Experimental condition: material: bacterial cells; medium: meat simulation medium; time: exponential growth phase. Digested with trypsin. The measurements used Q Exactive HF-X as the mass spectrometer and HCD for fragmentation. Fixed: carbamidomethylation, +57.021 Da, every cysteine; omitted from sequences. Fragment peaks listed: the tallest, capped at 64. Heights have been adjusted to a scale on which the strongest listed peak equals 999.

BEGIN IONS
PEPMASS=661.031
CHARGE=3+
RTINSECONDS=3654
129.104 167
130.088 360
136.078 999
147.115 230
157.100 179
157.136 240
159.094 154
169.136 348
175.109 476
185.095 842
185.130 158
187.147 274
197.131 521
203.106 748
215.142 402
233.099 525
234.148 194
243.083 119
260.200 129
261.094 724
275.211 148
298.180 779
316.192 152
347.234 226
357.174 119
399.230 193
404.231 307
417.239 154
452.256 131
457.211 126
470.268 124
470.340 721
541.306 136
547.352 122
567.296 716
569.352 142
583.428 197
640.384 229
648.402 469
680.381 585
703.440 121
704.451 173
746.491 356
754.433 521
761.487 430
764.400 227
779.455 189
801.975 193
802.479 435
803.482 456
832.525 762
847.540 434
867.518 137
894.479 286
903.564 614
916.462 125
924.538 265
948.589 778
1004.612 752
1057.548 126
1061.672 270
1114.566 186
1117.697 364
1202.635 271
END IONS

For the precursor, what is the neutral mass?
1980.071 Da, calculated as (m/z − 1.00728) × 3.

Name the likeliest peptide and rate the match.
#1 RLGELANLGYDVLYAASR - 0.99

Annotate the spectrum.
136.078 = imm Y; 404.231 = y4+; 567.296 = y5+; 569.352 = b5+; 640.384 = b6+; 680.381 = y6+; 754.433 = b7+; 779.455 = y7+; 867.518 = b8+; 894.479 = y8+; 924.538 = b9+; 1057.548 = y9+; 1114.566 = y10+; 1202.635 = b11+
Looks chimeric with: TTLTAAITTVLSK, charge 2, m/z 660.40; its peaks: 147.115 = y1+; 203.106 = b2+; 234.148 = y2+; 316.192 = b3+; 347.234 = y3+; 417.239 = b4+; 547.352 = y5+; 648.402 = y6+; 761.487 = y7+; 832.525 = y8+; 903.564 = y9+; 1004.612 = y10+; 1117.697 = y11+